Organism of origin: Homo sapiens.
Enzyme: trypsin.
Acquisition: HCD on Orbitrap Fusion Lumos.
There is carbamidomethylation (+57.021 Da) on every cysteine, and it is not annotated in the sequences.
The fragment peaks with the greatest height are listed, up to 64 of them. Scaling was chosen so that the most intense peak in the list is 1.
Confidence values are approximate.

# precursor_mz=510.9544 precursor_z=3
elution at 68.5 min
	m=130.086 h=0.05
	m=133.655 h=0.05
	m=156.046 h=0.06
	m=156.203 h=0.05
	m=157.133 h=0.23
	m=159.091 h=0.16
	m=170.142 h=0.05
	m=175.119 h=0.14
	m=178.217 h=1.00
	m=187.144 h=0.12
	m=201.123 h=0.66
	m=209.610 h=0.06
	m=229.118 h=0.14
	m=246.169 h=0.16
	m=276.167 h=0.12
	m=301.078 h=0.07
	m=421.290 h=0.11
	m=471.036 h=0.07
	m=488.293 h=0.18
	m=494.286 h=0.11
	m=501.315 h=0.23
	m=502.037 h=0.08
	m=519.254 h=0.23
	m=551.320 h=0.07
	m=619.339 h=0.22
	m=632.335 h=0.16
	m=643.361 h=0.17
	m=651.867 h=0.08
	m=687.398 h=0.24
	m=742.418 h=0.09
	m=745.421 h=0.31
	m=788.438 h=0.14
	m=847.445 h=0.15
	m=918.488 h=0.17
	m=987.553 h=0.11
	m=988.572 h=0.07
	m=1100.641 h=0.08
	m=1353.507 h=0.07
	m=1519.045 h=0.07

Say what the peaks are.
y1+ +R (175.119); y2+ +T (276.167); y4+ +NE (519.254); y5+ +L (632.335); y6+ +L (745.421); y7+ +K(+114.04) (987.553); y7++ (494.286); y8+ +I (1100.641); y10++ +TT (651.867); b2+ +DI (229.118); y10-NH3++ (643.361); b10-H2O++ (619.339); a2+ (201.123)

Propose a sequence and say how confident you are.
DITTIK(+114.04)LLNETR (0.99)

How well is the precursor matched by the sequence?
The expected m/z is 510.9544, making the error 0.0 ppm.